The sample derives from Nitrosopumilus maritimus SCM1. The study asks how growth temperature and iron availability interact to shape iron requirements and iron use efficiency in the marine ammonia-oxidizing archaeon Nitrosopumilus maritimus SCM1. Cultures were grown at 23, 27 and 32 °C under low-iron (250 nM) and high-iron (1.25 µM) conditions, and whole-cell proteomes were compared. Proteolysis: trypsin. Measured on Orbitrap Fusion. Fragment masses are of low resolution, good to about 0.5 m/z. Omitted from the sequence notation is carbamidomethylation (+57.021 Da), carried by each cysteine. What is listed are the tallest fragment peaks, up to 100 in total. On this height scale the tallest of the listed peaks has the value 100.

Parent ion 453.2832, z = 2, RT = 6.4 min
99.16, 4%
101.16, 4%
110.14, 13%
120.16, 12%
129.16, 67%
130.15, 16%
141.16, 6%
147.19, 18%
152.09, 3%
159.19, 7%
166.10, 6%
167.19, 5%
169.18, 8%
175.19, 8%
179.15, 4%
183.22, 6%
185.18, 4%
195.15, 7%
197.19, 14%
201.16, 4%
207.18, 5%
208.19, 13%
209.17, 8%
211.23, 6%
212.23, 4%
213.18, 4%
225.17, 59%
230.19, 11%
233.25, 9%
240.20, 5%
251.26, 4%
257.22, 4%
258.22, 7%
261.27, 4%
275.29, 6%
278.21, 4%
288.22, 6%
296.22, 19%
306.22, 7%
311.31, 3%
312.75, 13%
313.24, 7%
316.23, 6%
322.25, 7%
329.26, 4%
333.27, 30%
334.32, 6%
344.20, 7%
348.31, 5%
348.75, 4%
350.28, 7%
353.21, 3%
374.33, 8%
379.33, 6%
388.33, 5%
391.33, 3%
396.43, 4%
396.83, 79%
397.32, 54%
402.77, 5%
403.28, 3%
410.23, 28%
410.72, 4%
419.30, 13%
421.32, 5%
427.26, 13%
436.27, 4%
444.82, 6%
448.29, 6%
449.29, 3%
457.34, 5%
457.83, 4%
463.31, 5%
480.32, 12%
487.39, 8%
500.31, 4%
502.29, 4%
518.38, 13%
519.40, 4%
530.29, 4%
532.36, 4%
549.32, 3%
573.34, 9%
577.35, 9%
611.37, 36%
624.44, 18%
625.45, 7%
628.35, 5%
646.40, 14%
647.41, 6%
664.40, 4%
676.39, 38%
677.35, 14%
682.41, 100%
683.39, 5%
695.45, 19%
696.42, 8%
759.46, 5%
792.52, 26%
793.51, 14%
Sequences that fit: {"IPAHLVQK": "almost certain"}
Mods: none
Chemical formula: C42H72N12O10
Precursor error: +2.7 ppm
Bond coverage: 7 of 7
Species: Nitrosopumilus maritimus
Peak assignments: y_1 (147.19) | y_2 (275.29) | y_3 (374.33) | y_4 (487.39) | y_5 (624.44) | y_5++ (312.75) | y_6 (695.45) | y_7 (792.52) | y_7++ (396.83) | b_2 (211.23) | b_4 (419.30) | b_5 (532.36) | b_7 (759.46) | y_1-H2O (129.16) | y_2-H2O (257.22) | y_2-NH3 (258.22) | a_2 (183.22) | immonium H (110.14) | y_5 iso1 (625.45) | y_6 iso1 (696.42) | y_7 iso1 (793.51)